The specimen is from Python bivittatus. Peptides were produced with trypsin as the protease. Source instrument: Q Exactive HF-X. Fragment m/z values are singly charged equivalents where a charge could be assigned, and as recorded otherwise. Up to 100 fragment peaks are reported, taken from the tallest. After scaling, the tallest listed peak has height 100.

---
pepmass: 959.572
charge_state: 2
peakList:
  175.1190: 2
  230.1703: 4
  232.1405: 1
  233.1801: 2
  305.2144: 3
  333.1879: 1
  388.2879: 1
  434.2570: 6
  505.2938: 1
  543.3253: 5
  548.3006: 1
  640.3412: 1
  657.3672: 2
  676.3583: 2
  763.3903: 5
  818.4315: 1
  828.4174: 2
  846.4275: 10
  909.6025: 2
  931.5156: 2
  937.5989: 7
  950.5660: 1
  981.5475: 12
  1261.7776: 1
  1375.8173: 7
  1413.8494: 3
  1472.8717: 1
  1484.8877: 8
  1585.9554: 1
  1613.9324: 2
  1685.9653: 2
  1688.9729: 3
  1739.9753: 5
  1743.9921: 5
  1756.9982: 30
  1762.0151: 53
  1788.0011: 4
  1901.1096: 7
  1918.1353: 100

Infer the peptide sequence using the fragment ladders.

For the precursor at m/z 959.572 in charge state 2+, the neutral mass is 1917.129 Da.

y ladder, read from the C-terminal end, beginning with water plus a proton (19.018):
y1 175.1190: +156.1012 = R
y2 232.1405: +57.0215 = G
y3 333.1879: +101.0474 = T
y5 543.3253: +210.1374 = possibly L/I + P
y6 657.3672: +114.0419 = N
y ion 981.5475: +324.1803 = unidentified residues
y ion 1413.8494: +432.3019 = K(+304.21)
y ion 1484.8877: +71.0383 = A
What remains between the final y ion and the whole peptide (MH+)? 433.25 = E with the terminal +304.21

b ladder (N-terminus first), start = proton (1.007):
b1 434.2570: +433.2497 = E with the terminal +304.21
b2 505.2938: +71.0368 = A
b3 937.5989: +432.3051 = K(+304.21)
b ion 1261.7776: +324.1787 = unidentified residues
b ion 1375.8173: +114.0397 = N
b ion 1472.8717: +97.0544 = P
b ion 1585.9554: +113.0837 = L/I
The last b ion falls 314.17 short of MH+ minus water, which corresponds to unidentified residues

The steps fix [TMTpro]-EAK[TMTpro]<324.1787>NPLTGR, where a mass stands for residues that they leave open. Any L could be I.

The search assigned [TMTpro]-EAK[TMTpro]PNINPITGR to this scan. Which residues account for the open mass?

The gap of 324.1787 is PNI, calculated 324.180.
Its calculated mass is 1917.129 Da, and the precursor gives 1917.129.

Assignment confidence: 99%
Fragment assignments:
175.1190	y1
232.1405	y2
333.1879	y3
543.3253	y5
657.3672	y6
981.5475	y9
1413.8494	y10
1484.8877	y11
434.2570	b1
505.2938	b2
937.5989	b3
1261.7776	b6
1375.8173	b7
1472.8717	b8
1585.9554	b9
640.3412	y6-NH3
909.6025	a3
950.5660	precursor-H2O^2
1918.1353	precursor
305.2144	intact tag